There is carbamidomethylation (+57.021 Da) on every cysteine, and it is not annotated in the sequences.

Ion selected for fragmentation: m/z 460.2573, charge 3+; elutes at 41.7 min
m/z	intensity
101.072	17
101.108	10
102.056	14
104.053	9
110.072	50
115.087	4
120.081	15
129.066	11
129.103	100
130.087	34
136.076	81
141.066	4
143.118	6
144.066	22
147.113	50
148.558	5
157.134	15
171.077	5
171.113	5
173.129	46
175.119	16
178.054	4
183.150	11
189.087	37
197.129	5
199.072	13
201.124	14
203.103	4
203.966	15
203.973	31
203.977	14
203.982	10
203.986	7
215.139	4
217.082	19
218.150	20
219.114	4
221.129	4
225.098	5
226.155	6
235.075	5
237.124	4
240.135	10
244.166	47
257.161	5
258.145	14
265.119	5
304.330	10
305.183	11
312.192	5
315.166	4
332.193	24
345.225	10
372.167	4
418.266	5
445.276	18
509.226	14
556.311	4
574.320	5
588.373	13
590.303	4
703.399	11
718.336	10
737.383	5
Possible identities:
- TTKPITYEIGQK	near certain, 99%
Chemical formula: C62H103N15O20; Share of listed intensity explained: 40%; Bond coverage: 6 of 11; Measured neutral mass: 1377.750 Da; Residues the ladder does not order: K3-T6, G10-Q11
Annotation:
101.072	17	immonium Q
101.108	10	immonium K
102.056	14	immonium E
104.053	9	unknown
110.072	50	unknown
115.087	4	unknown
120.081	15	unknown
129.066	11	unknown
129.103	100	y1-18
130.087	34	y1-17
136.076	81	immonium Y
141.066	4	unknown
143.118	6	unknown
144.066	22	unknown
147.113	50	y1
148.558	5	unknown
157.134	15	unknown
171.077	5	unknown
171.113	5	unknown
173.129	46	unknown
175.119	16	unknown
178.054	4	unknown
183.150	11	unknown
189.087	37	unknown
197.129	5	unknown
199.072	13	unknown
201.124	14	unknown
203.103	4	b2
203.966	15	unknown
203.973	31	unknown
203.977	14	unknown
203.982	10	unknown
203.986	7	unknown
215.139	4	unknown
217.082	19	unknown
218.150	20	unknown
219.114	4	unknown
221.129	4	unknown
225.098	5	unknown
226.155	6	unknown
235.075	5	unknown
237.124	4	unknown
240.135	10	unknown
244.166	47	unknown
257.161	5	y2-18
258.145	14	y2-17
265.119	5	unknown
304.330	10	unknown
305.183	11	unknown
312.192	5	internal PIT
315.166	4	y3-17
332.193	24	y3
345.225	10	unknown
372.167	4	unknown
418.266	5	unknown
445.276	18	y4
509.226	14	unknown
556.311	4	y5-18
574.320	5	y5
588.373	13	unknown
590.303	4	unknown
703.399	11	unknown
718.336	10	unknown
737.383	5	y6

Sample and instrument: Protease for the digest: trypsin. These spectra were measured on Q Exactive.